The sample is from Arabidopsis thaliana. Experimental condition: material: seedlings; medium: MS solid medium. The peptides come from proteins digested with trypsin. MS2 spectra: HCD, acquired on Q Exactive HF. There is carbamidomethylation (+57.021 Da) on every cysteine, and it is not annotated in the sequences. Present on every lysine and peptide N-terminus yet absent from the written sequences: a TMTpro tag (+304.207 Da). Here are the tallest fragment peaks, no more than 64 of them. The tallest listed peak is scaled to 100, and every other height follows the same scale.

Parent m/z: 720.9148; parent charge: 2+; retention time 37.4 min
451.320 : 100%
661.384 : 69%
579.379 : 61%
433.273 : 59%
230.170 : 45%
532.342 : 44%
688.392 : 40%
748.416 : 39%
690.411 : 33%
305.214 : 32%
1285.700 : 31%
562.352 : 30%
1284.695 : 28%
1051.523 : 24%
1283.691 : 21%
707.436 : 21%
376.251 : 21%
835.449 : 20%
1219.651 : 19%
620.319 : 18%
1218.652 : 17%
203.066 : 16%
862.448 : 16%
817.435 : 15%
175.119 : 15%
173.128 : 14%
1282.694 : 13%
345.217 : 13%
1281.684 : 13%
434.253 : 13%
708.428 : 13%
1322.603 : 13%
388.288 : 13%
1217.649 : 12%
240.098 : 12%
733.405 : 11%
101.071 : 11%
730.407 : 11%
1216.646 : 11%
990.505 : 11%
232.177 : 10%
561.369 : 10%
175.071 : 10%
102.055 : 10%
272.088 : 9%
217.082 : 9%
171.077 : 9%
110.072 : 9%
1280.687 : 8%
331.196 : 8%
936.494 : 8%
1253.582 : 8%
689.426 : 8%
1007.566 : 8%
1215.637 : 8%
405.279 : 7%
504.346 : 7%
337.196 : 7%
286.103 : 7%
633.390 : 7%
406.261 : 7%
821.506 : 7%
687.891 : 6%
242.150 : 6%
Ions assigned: immonium Q = 101.071; immonium E = 102.055; whole tag = 305.214; a1 = 406.261; b1 = 434.253; y1 = 451.320; y2-H2O = 561.369; y2-NH3 = 562.352; y2 = 579.379; b3 = 620.319; y3-H2O = 690.411; y3 = 708.428; b4 = 733.405; y4 = 821.506; b5 = 862.448; b6 = 990.505; y6 = 1007.566
Interpretation: EGELEQK
Confidence in the match: 0.99
Modified residues: only the fixed ones; Elemental formula: C50[13C]14H107N11[15N]4O21; Theoretical neutral mass: 1439.8117 Da; Precursor mass error: +2.3 ppm; Backbone bonds with an ion: 5 of 6; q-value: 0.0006; Precursor neutral mass: 1439.815 Da